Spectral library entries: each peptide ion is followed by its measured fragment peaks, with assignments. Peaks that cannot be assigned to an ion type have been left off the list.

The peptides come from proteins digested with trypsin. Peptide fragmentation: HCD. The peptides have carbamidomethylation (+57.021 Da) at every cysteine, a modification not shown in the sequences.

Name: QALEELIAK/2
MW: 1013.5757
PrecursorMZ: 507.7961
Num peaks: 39
101.071 72 a(1)
102.055 72 imm E
129.102 192 y(1)-H2O
130.086 91 y(1)-NH3
147.113 234 y(1)
172.108 153 a(2)
182.092 108 b(2)-H2O
183.076 68 b(2)-NH3
199.180 168 int. LI-CO
200.103 97 b(2)
200.139 61 y(2)-H2O
215.139 58 int. LE-CO
218.150 452 y(2)
227.175 58 int. LI
243.134 148 int. LE
259.092 77 int. EE
295.176 44 b(3)-H2O
296.160 116 b(3)-NH3
313.187 44 b(3)
331.234 171 y(3)
354.166 45 int. LEE-H2O
372.176 151 int. LEE
408.247 66 y(7)²⁺
424.219 46 b(4)-H2O
425.203 62 b(4)-NH3
444.318 167 y(4)
485.260 110 int. LEEL
498.790 999 precursor-H2O²⁺
553.261 157 b(5)-H2O
554.245 80 b(5)-NH3
555.350 42 y(5)-H2O
573.360 360 y(5)
666.345 342 b(6)-H2O
684.392 173 y(6)-H2O
702.402 562 y(6)
779.428 170 b(7)-H2O
815.486 373 y(7)
850.465 78 b(8)-H2O
886.523 104 y(8)
Match confidence: 99%

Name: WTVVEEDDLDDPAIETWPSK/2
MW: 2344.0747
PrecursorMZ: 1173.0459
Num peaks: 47
159.091 173 imm W
171.149 52 int. VV-CO
199.144 51 int. VV
201.123 77 int. TV
229.118 80 int. VE
234.145 84 y(2)
260.139 79 a(2)
270.123 543 b(2)-H2O
288.134 291 b(2)
300.192 55 int. TVV
313.186 55 y(3)-H2O
328.186 42 int. VVE
331.197 926 y(3)
358.161 46 int. VEE
369.192 774 b(3)-H2O
387.202 269 b(3)
411.224 83 int. PAIE
429.234 59 int. TVVE
458.276 103 a(4)
473.187 38 int. VEED
486.270 120 b(4)
512.271 48 int. PAIET
517.276 277 y(4)
597.303 57 b(5)-H2O
615.313 66 b(5)
618.324 241 y(5)
698.350 86 int. PAIETW
729.356 70 y(6)-H2O
744.354 42 b(6)
747.366 439 y(6)
859.382 55 b(7)
860.450 130 y(7)
974.409 84 b(8)
1028.539 999 y(9)
1143.566 299 y(10)
1202.518 45 b(10)
1258.592 347 y(11)
1317.545 96 b(11)
1371.675 172 y(12)
1486.700 138 y(13)
1601.729 259 y(14)
1712.763 46 y(15)-H2O
1713.767 53 y(15)-H2O M+1
1730.771 220 y(15)
1841.798 67 y(16)-H2O
1859.812 265 y(16)
1958.880 144 y(17)
Match confidence: 99%

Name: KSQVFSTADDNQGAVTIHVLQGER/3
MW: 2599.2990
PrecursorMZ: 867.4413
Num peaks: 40
175.119 72 y(1)
216.098 999 int. SQ
315.166 460 int. SQV
361.183 91 y(3)
419.730 163 y(7)²⁺
443.261 151 b(4)
462.234 66 int. SQVF
489.241 118 y(4)
526.795 107 y(9)²⁺
576.329 105 y(10)²⁺
590.329 131 b(5)
602.325 360 y(5)
640.359 87 y(12)²⁺
677.362 59 b(6)
681.303 68 b(13)-NH3²⁺
689.814 158 b(13)²⁺
701.393 300 y(6)
716.822 65 b(14)-NH3²⁺
761.408 79 y(14)²⁺
818.922 65 y(15)²⁺
838.451 745 y(7)
849.444 70 b(8)
861.436 113 precursor-H2O³⁺
861.766 253 precursor-NH3³⁺
876.436 76 y(16)²⁺
911.954 131 y(17)²⁺
950.461 101 b(18)²⁺
951.535 263 y(8)
962.477 74 y(18)²⁺
964.472 77 b(9)
997.482 58 y(19)-NH3²⁺
1005.993 230 y(19)²⁺
1052.582 697 y(9)
1129.062 86 y(21)²⁺
1151.650 335 y(10)
1222.686 102 y(11)
1236.606 114 y(23)²⁺
1279.711 365 y(12)
1449.655 83 b(14)
1762.851 55 b(17)
Match confidence: 99%

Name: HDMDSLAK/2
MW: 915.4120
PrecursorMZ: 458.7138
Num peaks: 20
104.053 131 imm M
110.071 541 imm H
129.102 736 y(1)-H2O
130.086 450 y(1)-NH3
147.113 654 y(1)
200.139 128 y(2)-H2O
201.123 58 y(2)-NH3
218.150 485 y(2)
225.098 288 a(2)
235.082 107 b(2)-H2O
253.093 999 b(2)
418.266 58 y(4)
499.160 106 b(4)
568.181 117 b(5)-H2O
586.191 185 b(5)
671.281 57 a(6)
681.265 108 b(6)-H2O
699.277 99 b(6)
770.314 56 b(7)
779.358 162 y(7)
Match confidence: 99%